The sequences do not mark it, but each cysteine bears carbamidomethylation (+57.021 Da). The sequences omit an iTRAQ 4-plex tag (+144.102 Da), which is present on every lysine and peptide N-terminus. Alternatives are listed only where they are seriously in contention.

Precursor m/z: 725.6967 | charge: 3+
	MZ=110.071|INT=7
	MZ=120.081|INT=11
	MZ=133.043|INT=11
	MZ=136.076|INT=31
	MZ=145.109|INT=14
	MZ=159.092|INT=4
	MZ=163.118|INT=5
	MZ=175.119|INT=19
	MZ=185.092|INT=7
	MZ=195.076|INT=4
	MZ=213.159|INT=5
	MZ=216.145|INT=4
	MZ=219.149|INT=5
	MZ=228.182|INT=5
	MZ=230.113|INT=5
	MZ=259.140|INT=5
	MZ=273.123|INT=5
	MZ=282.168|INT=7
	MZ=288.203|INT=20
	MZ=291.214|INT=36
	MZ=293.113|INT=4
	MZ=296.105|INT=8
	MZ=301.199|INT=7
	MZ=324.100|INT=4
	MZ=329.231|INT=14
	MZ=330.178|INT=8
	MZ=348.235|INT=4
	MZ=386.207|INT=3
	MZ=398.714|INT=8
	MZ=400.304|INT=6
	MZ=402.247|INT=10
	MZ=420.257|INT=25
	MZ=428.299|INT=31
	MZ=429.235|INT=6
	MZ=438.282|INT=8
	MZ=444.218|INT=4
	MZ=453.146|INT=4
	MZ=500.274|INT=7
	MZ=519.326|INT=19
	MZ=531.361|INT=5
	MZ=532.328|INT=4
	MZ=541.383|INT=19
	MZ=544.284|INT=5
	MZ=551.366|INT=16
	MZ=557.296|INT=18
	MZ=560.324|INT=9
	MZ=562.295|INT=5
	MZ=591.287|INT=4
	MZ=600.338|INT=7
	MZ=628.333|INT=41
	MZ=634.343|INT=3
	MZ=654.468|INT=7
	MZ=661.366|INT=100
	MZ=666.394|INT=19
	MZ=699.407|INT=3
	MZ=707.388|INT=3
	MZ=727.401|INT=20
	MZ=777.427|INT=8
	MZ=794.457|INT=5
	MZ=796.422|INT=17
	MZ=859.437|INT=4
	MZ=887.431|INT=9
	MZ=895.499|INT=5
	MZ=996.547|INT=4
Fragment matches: imm. H (110.071), imm. F (120.081), imm. C(cam) (133.043), imm. Y (136.076), tag ion (145.109), int(TQ) (230.113), b1 (282.168), y1 (291.214), int(YE) (293.113), int(CY-CO) (296.105), int(CY) (324.100), y2-H2O (402.247), y2 (420.257), b2 (429.235), b7++ (444.218), int(CYE) (453.146), b3 (500.274), y3 (519.326), b4 (557.296), a5 (600.338), b5 (628.333), y4 (666.394), a6 (699.407), b6 (727.401), y5-NH3 (777.427), y5 (794.457), a7 (859.437), b7 (887.431), y6 (895.499), y7 (996.547)
Rank 1: HFAGAVCYETTQFVEK [99%]
Elemental formula: C93[13C]6H147N23[15N]2O28S | Matched intensity: 49% | Cleavages seen: 14 of 15 | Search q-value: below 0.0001 | From protein: Unconventional myosin-VI (Myo6, Q64331) | Taxon: Mus musculus | Neutral mass: 2174.068 Da | Order taken from the database: Y8-E9

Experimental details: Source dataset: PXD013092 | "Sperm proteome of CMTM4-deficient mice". Species sampled: Mus musculus. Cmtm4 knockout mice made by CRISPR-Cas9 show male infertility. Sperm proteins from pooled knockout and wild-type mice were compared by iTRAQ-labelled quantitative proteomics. The sample: material: sperm; itraq mix: Cmtm4 knockout and wild type. The sample was digested using trypsin. What were the spectra measured on? Q Exactive.